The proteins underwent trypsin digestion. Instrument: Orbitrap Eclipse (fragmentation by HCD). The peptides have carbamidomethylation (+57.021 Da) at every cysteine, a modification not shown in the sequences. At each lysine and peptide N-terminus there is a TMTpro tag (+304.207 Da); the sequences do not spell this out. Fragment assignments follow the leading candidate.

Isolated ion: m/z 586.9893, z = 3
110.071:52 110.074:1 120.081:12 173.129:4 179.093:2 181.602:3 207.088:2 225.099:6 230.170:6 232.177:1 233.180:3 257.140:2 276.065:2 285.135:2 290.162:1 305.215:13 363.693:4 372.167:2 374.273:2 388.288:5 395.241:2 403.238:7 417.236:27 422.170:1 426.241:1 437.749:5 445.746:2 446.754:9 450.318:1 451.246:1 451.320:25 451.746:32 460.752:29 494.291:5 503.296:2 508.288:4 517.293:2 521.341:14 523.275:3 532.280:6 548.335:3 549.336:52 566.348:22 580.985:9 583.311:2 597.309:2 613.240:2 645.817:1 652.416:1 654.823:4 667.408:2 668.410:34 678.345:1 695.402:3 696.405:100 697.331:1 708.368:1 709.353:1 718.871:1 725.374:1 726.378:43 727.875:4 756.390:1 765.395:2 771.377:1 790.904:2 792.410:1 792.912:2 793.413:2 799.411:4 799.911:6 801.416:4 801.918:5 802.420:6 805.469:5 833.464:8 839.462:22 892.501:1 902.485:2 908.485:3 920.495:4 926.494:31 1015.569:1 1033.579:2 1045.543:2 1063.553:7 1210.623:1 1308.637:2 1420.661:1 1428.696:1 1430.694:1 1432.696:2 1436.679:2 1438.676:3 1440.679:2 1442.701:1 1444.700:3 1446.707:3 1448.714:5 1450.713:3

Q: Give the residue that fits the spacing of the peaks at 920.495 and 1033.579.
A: Gap of 113.084 observed, consistent with residue mass 113.084 for leucine or isoleucine (L/I).

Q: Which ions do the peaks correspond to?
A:
y1 451.32
y2 566.35
y3 726.38
y3++ 363.69
y4 839.46
y5 926.49
y6 1063.55
y6++ 532.28
y7 1210.62
b2 549.34
b3 696.41
b4 833.46
b4++ 417.24
b5 920.50
b5++ 460.75
b6 1033.58
b6++ 517.29
b7++ 597.31
b8 1308.64
b8++ 654.82
y2-H2O 548.34
y3-H2O 708.37
y3-NH3 709.35
y5-H2O 908.49
y6-H2O 1045.54
y6-H2O++ 523.28
b5-H2O 902.49
b5-H2O++ 451.75
b6-H2O 1015.57
b6-H2O++ 508.29
b8-H2O++ 645.82
a1 374.27
a2 521.34
a3 668.41
a4 805.47
a5 892.50
parent-H2O+++ 580.99
internal HS-H2O 207.09
internal HS 225.10
internal FH-CO 257.14
internal CD 276.07
internal FH 285.14
internal FHS 372.17
immonium H 110.07
immonium F 120.08
whole tag 305.22

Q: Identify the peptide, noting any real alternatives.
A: PFFHSLCDK
P(correct): 99%